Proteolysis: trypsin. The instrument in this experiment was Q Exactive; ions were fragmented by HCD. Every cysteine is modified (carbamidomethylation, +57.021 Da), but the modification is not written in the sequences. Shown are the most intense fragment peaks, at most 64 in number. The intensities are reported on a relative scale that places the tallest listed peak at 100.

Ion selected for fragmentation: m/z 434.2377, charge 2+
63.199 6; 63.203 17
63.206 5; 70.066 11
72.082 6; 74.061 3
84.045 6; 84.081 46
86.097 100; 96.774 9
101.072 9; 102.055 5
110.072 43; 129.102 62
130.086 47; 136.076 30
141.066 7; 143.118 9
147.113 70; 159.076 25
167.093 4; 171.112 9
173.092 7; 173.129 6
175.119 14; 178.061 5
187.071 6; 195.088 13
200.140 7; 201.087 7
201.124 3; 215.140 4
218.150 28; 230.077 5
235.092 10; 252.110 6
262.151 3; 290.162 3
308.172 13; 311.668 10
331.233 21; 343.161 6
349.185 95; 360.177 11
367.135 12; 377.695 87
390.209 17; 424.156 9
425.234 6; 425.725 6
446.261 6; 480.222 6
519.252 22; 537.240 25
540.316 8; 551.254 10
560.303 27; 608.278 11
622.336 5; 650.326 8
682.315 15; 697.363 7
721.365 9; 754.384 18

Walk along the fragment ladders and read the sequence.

Precursor record: m/z 434.2377 | charge 2+ | neutral mass 866.461 Da.

y series read C-terminus first; origin at water plus a proton (19.018):
y1 147.113: +128.095 = K
y2 218.150: +71.037 = A
y3 331.233: +113.083 = L/I
y4 446.261: +115.028 = D
y5 560.303: +114.042 = N
y6 697.363: +137.060 = H
y7 754.384: +57.021 = G
Delta (MH+ - last y): 113.08 = L/I

Beginning at a proton (1.007), read the b ions from the N-terminus:
b2 171.112: +170.105 = a gap that could be A + V, or G + L/I
b3 308.172: +137.060 = H
b5 537.240: +229.068 = a gap that could be D + N
b6 650.326: +113.086 = L/I
b7 721.365: +71.039 = A
MH+ - H2O - last b ion: 128.09 = K

Matched to LGHNDLAK, 866.461 Da calc. The mass differences alone cannot distinguish L from I.

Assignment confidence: 99%
Matched peaks:
m/z 84.081: immonium K-17
m/z 86.097: immonium L/I
m/z 110.072: immonium H
m/z 129.102: y1-18
m/z 130.086: y1-17
m/z 143.118: a2
m/z 147.113: y1
m/z 167.093: int. GH-28
m/z 171.112: b2
m/z 195.088: int. GH
m/z 200.140: y2-18
m/z 201.124: y2-17
m/z 218.150: y2
m/z 230.077: int. ND
m/z 252.110: int. HN
m/z 290.162: b3-18
m/z 308.172: b3
m/z 331.233: y3
m/z 343.161: int. NDL
m/z 349.185: y6^2+
m/z 367.135: int. HND
m/z 377.695: y7^2+
m/z 424.156: int. GHND
m/z 425.234: precursor-18^2+
m/z 425.725: precursor-17^2+
m/z 446.261: y4
m/z 480.222: int. HNDL
m/z 537.240: b5
m/z 560.303: y5
m/z 650.326: b6
m/z 697.363: y6
m/z 721.365: b7
m/z 754.384: y7